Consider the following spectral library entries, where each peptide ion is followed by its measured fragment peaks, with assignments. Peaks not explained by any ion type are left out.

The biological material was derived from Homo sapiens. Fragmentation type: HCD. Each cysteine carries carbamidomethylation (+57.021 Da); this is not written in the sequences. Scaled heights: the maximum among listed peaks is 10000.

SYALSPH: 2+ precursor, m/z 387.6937
110.072 <695> <Imm-H> | 136.076 <1412> <Imm-Y> | 156.077 <2563> <y1> | 223.108 <10000> <a2> | 235.120 <2712> <y2-H2O> | 251.103 <1534> <b2> | 253.130 <3936> <y2> | 340.162 <731> <y3> |
435.239 <401> <y4-H2O> | 453.246 <360> <y4> | 506.273 <228> <y5-H2O> | 524.285 <1876> <y5>
Chance of being right: 99%

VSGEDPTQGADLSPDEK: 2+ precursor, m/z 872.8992
129.102 <493> <y1-H2O> | 130.087 <583> <y1-NH3> | 145.061 <659> <internal SG> | 147.113 <887> <y1> | 159.077 <462> <internal GE-CO> | 159.113 <1826> <a2> | 169.097 <786> <b2-H2O> | 171.113 <899> <internal PT-CO> |
181.097 <700> <internal PT-H2O> | 185.092 <591> <internal SP> | 187.071 <1262> <internal GE> | 187.108 <2113> <b2> | 199.108 <1296> <internal PT> | 213.087 <671> <internal DP> | 216.135 <525> <a3> | 226.119 <1998> <b3-H2O> |
244.130 <512> <b3> | 245.077 <1201> <internal ED> | 258.145 <2117> <y2-H2O> | 274.103 <2001> <internal SGE> | 276.155 <2837> <y2> | 300.120 <560> <internal SPD> | 302.098 <2507> <internal GED> | 309.156 <1122> <internal PTQ-H2O> |
314.135 <765> <internal DPT> | 327.166 <1792> <internal PTQ> | 342.129 <1246> <internal EDP> | 345.177 <1063> <a4> | 372.153 <461> <internal QGAD> | 373.171 <878> <b4> | 389.130 <4587> <internal SGED> | 391.182 <740> <y3> |
442.192 <816> <internal DPTQ> | 455.223 <618> <internal PTQGA> | 470.224 <1025> <y4-H2O> | 488.200 <2017> <b5> | 488.235 <10000> <y4> | 557.257 <546> <y5-H2O> | 570.251 <1554> <internal PTQGAD> | 572.266 <421> <y11-NH3^2+> |
575.267 <4836> <y5> | 629.301 <1541> <y12^2+> | 688.351 <2261> <y6> | 803.379 <1682> <y7> | 931.436 <5361> <y9> | 1042.470 <1759> <y10-NH3> | 1059.495 <1226> <y10> | 1160.544 <1724> <y11> |
1239.588 <722> <y12-H2O> | 1257.596 <5557> <y12> | 1372.620 <1163> <y13>
Chance of being right: 99%

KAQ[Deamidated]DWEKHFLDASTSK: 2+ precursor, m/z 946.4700
129.103 <1877> <y1-H2O> | 147.113 <456> <y1> | 234.145 <1924> <y2> | 300.156 <450> <internal LDA> | 335.194 <2521> <y3> | 422.223 <2565> <y4> | 493.263 <7090> <y5> | 608.289 <2154> <y6> |
700.334 <556> <b11^2+> | 721.370 <683> <y7> | 741.325 <670> <b6-H2O> | 868.442 <2587> <y8> | 873.412 <900> <b15^2+> | 937.462 <10000> <precursor-H2O^2+> | 1005.506 <7336> <y9> | 1133.601 <3908> <y10> |
1399.657 <2921> <b11>
Chance of being right: 98%

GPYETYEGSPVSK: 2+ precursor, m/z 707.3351
127.088 <5416> <a2> | 129.103 <613> <y1-H2O> | 136.077 <3122> <Imm-Y> | 147.114 <393> <y1> | 155.083 <5904> <b2> | 216.136 <616> <y2-H2O> | 233.131 <1846> <internal PY-CO> | 234.147 <2356> <y2> |
261.127 <818> <internal PY> | 290.153 <2249> <a3> | 293.116 <652> <internal YE> | 300.137 <490> <b3-H2O> | 318.147 <3817> <b3> | 390.169 <956> <internal PYE> | 419.197 <984> <a4> | 430.269 <5783> <y4> |
447.192 <2723> <b4> | 530.228 <614> <b5-H2O> | 548.240 <962> <b5> | 574.327 <4452> <y6> | 678.823 <743> <y12^2+> | 685.357 <1061> <y7-H2O> | 698.326 <831> <precursor-H2O^2+> | 698.825 <1030> <precursor-NH3^2+> |
703.368 <2924> <y7> | 866.426 <6736> <y8> | 967.480 <10000> <y9> | 1078.524 <893> <y10-H2O> | 1096.526 <4491> <y10> | 1241.587 <880> <y11-H2O> | 1259.597 <2400> <y11>
Chance of being right: 99%